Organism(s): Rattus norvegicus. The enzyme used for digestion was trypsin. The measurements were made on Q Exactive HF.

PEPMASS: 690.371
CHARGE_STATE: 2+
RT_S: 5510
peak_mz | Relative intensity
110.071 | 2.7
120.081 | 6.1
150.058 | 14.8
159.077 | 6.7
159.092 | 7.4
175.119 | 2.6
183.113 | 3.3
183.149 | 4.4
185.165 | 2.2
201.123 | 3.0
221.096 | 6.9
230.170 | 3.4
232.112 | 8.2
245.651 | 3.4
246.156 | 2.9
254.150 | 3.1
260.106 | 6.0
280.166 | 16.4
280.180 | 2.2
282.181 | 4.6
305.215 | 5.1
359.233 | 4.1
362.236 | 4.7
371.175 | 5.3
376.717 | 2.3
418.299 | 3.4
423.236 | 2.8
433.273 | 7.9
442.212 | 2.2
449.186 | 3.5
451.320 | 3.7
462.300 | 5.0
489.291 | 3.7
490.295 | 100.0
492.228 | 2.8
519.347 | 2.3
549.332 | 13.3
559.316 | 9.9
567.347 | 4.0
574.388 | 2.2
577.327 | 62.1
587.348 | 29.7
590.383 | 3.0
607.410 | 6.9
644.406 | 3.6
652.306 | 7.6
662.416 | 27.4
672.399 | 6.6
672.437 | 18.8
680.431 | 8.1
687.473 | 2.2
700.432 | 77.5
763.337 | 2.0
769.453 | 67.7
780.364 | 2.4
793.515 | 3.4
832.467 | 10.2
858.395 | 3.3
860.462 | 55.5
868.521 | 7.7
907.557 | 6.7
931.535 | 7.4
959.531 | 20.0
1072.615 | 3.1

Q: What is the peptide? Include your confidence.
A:
1) (tmtpro)-GQPLC(cam)VLSAM | very strong

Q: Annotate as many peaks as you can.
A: 490.30 -> b2 | 700.43 -> b4 | 860.46 -> b5 | 587.35 -> b3 | 959.53 -> b6 | 672.44 -> a4 | 150.06 -> y1 | 832.47 -> a5 | 232.11 -> internal C(cam)V-CO | 931.54 -> a6 | 221.10 -> y2 | 159.08 -> internal SA | 260.11 -> internal C(cam)V | 371.18 -> internal PLC(cam) | 305.22 -> intact tag | 462.30 -> a2 | 362.24 -> b1 | 183.11 -> internal LS-H2O | 1072.62 -> b7 | 201.12 -> internal LS

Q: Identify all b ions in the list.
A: b1, b2, b3, b4, b5, b6 and b7.

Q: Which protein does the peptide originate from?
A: Pyruvate carboxylase, mitochondrial (Pc, P52873), residues 1134 to 1143.

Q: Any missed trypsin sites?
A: None present.